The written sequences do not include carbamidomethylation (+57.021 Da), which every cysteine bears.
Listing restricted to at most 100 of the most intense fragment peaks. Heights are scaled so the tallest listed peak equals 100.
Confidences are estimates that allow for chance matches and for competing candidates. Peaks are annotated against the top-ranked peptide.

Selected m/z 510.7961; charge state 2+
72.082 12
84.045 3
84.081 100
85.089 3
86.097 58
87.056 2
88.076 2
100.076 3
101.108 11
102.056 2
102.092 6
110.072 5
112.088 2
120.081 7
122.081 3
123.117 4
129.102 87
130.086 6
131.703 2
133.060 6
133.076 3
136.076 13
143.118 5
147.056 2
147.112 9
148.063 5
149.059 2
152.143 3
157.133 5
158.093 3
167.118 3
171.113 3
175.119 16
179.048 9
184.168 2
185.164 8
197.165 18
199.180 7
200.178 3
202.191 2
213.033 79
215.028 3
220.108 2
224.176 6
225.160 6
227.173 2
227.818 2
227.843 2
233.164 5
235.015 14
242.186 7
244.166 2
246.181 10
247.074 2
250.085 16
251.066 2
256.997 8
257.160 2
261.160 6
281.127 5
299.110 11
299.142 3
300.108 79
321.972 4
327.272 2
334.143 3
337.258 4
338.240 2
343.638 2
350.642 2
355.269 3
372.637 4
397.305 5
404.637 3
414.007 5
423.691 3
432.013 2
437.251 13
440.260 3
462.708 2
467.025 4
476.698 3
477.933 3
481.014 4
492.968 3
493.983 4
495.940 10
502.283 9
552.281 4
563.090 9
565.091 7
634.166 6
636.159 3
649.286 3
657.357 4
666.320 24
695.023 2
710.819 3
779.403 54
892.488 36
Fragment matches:
| m/z | ion |
|---|---|
| 175.12 | y1 +R |
| 437.25 | y3 +YV |
| 552.28 | y4 +D |
| 666.32 | y5 +N |
| 779.40 | y6 +I |
| 892.49 | y7 +L |
| 242.19 | b2 +KL |
| 355.27 | b3 +I |
| 158.09 | y1-NH3 |
| 257.16 | y2-NH3 |
| 224.18 | b2-H2O |
| 225.16 | b2-NH3 |
| 337.26 | b3-H2O |
| 101.11 | a1 |
| 327.27 | a3 |
| 502.28 | precursor-NH3^2 |
| 72.08 | imm V |
| 84.08 | imm K-NH3 |
| 86.10 | imm L/I |
| 87.06 | imm N |
| 112.09 | imm R-NH3 |
| 136.08 | imm Y |
Best candidate: KLINDYVR
Estimated confidence: 0.99
Intensity explained: 40%
Bond coverage: 6 of 7
Measured neutral mass: 1019.578 Da

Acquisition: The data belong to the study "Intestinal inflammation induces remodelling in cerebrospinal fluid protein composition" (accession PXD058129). The sample derives from Mus musculus. Sample conditions: material: cerebrospinal fluid; extract: ENRICH-iST bead enrichment. Proteolytic enzyme: trypsin. The instrument in this experiment was Q Exactive.